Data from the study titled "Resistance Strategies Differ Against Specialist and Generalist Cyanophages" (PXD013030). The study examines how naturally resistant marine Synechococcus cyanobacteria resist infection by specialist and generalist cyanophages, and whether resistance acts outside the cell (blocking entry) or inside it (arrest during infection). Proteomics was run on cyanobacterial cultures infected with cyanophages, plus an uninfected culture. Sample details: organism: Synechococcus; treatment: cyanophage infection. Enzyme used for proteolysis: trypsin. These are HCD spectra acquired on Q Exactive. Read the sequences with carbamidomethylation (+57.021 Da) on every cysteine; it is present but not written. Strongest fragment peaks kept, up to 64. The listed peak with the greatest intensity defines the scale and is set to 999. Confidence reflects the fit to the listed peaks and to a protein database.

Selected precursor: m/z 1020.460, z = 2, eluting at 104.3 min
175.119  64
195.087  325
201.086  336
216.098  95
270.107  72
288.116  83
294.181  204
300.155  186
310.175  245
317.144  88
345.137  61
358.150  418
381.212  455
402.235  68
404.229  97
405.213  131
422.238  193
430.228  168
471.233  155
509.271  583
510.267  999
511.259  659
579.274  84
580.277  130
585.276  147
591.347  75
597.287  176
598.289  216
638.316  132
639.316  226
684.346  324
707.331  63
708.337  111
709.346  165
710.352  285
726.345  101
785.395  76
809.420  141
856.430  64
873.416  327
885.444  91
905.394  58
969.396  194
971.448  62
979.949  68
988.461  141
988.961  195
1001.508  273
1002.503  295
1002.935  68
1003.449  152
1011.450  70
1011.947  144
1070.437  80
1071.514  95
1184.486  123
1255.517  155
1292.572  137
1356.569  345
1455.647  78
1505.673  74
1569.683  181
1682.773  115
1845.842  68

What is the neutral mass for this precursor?
Computed: 2038.905 Da. Method: (m/z − 1.00728) × 2.

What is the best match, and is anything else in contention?
GHYLNVTANTPEEM[Oxidation]YER (very strong)

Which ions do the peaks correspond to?
175.12,y1
195.09,b2
358.15,b3
471.23,b4
585.28,b5
684.35,b6
785.40,b7
856.43,b8
905.39,y7-CH4SO
969.40,y7
988.46,p-CH4SO^2
988.96,p-CH4SO^2 13C
1011.45,p-H2O^2
1011.95,p-NH3^2
1070.44,y8
1071.51,b10
1184.49,y9
1255.52,y10
1292.57,y11-CH4SO
1356.57,y11
1455.65,y12
1569.68,y13
1682.77,y14
1845.84,y15

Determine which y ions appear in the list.
y1, y7, y8, y9, y10, y11, y12, y13, y14 and y15.

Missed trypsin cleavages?
Zero missed sites.

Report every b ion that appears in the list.
b2, b3, b4, b5, b6, b7, b8 and b10.